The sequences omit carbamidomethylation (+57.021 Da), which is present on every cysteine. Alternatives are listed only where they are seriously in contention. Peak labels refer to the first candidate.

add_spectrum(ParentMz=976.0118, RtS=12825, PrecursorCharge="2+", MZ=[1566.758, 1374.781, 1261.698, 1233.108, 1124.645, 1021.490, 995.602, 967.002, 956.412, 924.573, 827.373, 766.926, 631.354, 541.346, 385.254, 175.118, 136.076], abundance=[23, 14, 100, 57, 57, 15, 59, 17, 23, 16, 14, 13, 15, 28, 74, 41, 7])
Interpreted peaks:
y1 +R: 175.118
y3 +PL: 385.254
y5 +GV: 541.346
y9: 924.573
y10 +A: 995.602
y11 +E: 1124.645
y12 +H: 1261.698
y12^2: 631.354
y13 +L: 1374.781
y15^2 +SA: 766.926
b8: 827.373
b9 +E: 956.412
b16: 1566.758
parent-18^2: 967.002
Candidate: TMADSALHEAAQALGVPLR (highly likely)
Modified residues: none
Formula: C83H139N25O27S
Calculated monoisotopic mass: 1949.9993 Da
Explained intensity: 86%
Bonds covered: 9 of 18
Protein: Precorrin-3B C17-methyltransferase (cobJ, Q88DJ9)
Species: Pseudomonas putida
Order not fixed by the main ion series: T1-D4, S5-A6, A11-L14, G15-V16, P17-L18

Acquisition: Material from Pseudomonas putida KT2440 was analysed. Sample details: strain: PaW85 (KT2440 isogenic); material: whole cells; genotype: wild type; medium: M9 glucose + casamino acids; time: mid-log phase. Enzyme used for proteolysis: trypsin. Acquisition was done on LTQ Orbitrap XL.